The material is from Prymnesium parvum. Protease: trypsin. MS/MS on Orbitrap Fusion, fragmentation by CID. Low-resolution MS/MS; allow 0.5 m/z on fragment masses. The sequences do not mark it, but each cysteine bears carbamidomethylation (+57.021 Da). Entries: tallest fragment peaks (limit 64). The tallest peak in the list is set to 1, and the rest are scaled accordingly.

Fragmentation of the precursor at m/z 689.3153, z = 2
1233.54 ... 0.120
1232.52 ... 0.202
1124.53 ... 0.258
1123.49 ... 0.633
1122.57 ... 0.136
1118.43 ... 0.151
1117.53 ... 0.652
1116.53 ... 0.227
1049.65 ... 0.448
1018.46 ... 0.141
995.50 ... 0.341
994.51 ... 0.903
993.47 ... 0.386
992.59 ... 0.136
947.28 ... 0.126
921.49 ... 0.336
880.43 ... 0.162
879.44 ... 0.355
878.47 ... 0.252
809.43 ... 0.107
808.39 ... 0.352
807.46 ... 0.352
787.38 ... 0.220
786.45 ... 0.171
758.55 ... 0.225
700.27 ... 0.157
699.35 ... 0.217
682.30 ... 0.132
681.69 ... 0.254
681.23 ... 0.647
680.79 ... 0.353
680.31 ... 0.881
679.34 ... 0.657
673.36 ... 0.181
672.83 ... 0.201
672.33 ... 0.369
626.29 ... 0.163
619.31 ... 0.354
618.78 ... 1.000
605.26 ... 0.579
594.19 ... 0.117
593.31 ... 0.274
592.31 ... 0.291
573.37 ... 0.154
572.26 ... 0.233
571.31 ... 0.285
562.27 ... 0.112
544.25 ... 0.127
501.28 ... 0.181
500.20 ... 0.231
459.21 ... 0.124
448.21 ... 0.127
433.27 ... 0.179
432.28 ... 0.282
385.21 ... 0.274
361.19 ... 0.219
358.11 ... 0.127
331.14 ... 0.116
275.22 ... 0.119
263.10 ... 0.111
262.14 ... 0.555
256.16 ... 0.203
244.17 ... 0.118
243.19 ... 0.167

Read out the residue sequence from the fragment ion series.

Taking the precursor at m/z 689.3153 with its charge of 2+, we get a neutral mass of 1376.616 Da.

Reading the y ions from the C-terminus, with water plus a proton (19.018) as the start:
y2 262.14: +243.12 = a gap that may be D + K/Q, or E + N, or G + W, or R + S (this step gives no order)
y3 361.19: +99.05 = V
y4 432.28: +71.09 = A
y5 592.31: +160.03 = C(+57.02)
y6 679.34: +87.03 = S
y7 807.46: +128.12 = K/Q
y8 878.47: +71.01 = A
y9 993.47: +115.00 = D
y10 1122.57: +129.10 = E
MH+ - last y ion: 255.05 = a gap that may be R + V (this step gives no order)

The b series goes from the N-terminus, and its starting value is a proton (1.007):
b? 256.16: +255.15 = a gap that may be R + V (this step gives no order)
b? 385.21: +129.05 = E
b? 500.20: +114.99 = D
b? 571.31: +71.11 = A
b? 699.35: +128.04 = K/Q
b? 786.45: +87.10 = S
b? 1116.53: +330.08 = residues not identified by this step
Delta (MH+ - H2O - last b): 243.08 = a gap that may be D + K/Q, or E + N, or G + W, or R + S (this step gives no order)

From these steps alone: [gap 255.15]EDA(K/Q)SCAV[gap 243.12].

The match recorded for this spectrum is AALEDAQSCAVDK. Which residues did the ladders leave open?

255.15 Da is AAL, whose residues add up to 255.158.
243.12 Da is DK, whose residues add up to 243.122.
The whole peptide comes to 1376.624 Da, against 1376.616 measured.

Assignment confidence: 99%
Annotated peaks: 256.16 = b3 | 262.14 = y2 | 361.19 = y3 | 385.21 = b4 | 432.28 = y4 | 500.20 = b5 | 571.31 = b6 | 592.31 = y5 | 679.34 = y6 | 680.31 = parent-18^2+ | 699.35 = b7 | 786.45 = b8 | 807.46 = y7 | 878.47 = y8 | 993.47 = y9 | 1116.53 = b11 | 1122.57 = y10